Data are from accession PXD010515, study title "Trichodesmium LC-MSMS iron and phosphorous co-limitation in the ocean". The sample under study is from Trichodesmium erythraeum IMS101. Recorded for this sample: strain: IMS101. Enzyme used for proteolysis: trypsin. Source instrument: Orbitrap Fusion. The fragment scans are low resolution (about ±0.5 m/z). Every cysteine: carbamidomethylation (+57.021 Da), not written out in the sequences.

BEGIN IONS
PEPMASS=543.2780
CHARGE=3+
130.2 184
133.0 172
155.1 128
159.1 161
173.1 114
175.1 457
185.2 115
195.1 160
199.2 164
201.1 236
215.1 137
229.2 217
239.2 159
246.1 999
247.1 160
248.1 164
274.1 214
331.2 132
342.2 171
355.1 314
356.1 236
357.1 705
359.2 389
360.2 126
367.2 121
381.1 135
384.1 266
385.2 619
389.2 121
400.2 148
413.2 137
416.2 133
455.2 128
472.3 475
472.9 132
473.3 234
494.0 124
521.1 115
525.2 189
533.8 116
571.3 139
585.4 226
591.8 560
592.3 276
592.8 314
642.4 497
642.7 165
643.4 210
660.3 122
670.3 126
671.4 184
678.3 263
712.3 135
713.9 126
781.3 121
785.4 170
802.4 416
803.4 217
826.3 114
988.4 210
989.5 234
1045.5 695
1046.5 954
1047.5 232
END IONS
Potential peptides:
  CIATHGWCGLIIAR: near certain
Modifications: only the fixed ones
Formula: C71H114N22O18S2
Theoretical neutral mass: 1626.8123 Da
Intensity explained: 42%
Backbone bonds with an ion: 11 of 13
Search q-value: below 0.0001
Protein: Uncharacterized protein (Tery_3953, Q10XP4)
Position in protein: 488-501
Species: Trichodesmium erythraeum
Neutral mass: 1626.812 Da
Stretches of unproven order: C1-I2, A3-T4
Fragment assignments: 133.0 a1 | 159.1 W immonium | 175.1 y1 | 246.1 y2 | 274.1 b2 | 342.2 y3-NH3 | 359.2 y3 | 360.2 y3 M+1 | 455.2 y4-NH3 | 472.3 y4 | 585.4 y5 | 591.8 y10++ | 642.4 y6 | 678.3 y12++ | 785.4 y7-NH3 | 802.4 y7 | 803.4 y7 M+1 | 826.3 b7 | 988.4 y8 | 1045.5 y9